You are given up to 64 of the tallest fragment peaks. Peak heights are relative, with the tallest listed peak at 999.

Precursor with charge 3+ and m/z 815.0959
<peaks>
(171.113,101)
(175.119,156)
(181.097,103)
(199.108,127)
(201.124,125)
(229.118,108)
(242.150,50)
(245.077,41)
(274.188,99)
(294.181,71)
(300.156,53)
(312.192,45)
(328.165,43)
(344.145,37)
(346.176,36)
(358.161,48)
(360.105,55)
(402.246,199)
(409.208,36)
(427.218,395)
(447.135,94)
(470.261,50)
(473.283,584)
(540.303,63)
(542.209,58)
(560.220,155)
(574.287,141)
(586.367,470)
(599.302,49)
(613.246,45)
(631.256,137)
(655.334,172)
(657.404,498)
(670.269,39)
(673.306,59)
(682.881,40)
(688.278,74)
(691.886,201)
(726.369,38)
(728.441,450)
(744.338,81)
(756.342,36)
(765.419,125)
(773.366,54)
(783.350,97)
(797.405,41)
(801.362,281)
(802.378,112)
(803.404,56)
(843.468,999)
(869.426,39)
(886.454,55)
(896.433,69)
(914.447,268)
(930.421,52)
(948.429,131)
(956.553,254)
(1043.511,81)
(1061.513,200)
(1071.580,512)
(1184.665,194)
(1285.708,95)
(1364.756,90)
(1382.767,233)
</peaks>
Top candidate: ISDEDLAGLFPTLDIDAALAQVR (99%)
Modified residues: none | Elemental formula: C108H175N27O37 | Mass error: +0.7 ppm | Intensity explained: 89% | Protein's organism: Cupriavidus necator
Marked peaks: 175.119 = y1, 274.188 = y2, 402.246 = y3, 473.283 = y4, 586.367 = y5, 657.404 = y6, 728.441 = y7, 843.468 = y8, 956.553 = y9, 1071.580 = y10, 1184.665 = y11, 1285.708 = y12, 1382.767 = y13, 691.886 = y13^2, 765.419 = y14^2, 201.124 = b2, 560.220 = b5, 673.306 = b6, 744.338 = b7, 801.362 = b8, 914.447 = b9, 1061.513 = b10, 1364.756 = y13-H2O, 682.881 = y13-H2O^2, 542.209 = b5-H2O, 783.350 = b8-H2O, 896.433 = b9-H2O, 1043.511 = b10-H2O, 773.366 = a8, 886.454 = a9, 171.113 = GL internal, 181.097 = PT-H2O internal, 199.108 = PT internal, 229.118 = DL internal, 242.150 = LAG internal, 245.077 = DE internal, 294.181 = PTL-H2O internal, 300.156 = DLA internal, 312.192 = PTL internal, 328.165 = FPT-H2O internal, 344.145 = DID internal, 346.176 = FPT internal, 358.161 = EDL internal, 360.105 = DED internal, 427.218 = PTLD internal, 447.135 = SDED internal, 540.303 = PTLDI internal, 655.334 = PTLDID internal

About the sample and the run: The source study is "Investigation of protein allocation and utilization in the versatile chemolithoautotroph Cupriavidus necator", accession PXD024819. The sample under study is from Cupriavidus necator H16. Proteolysis was carried out with trypsin. Note that the data were acquired on Q Exactive HF with HCD fragmentation.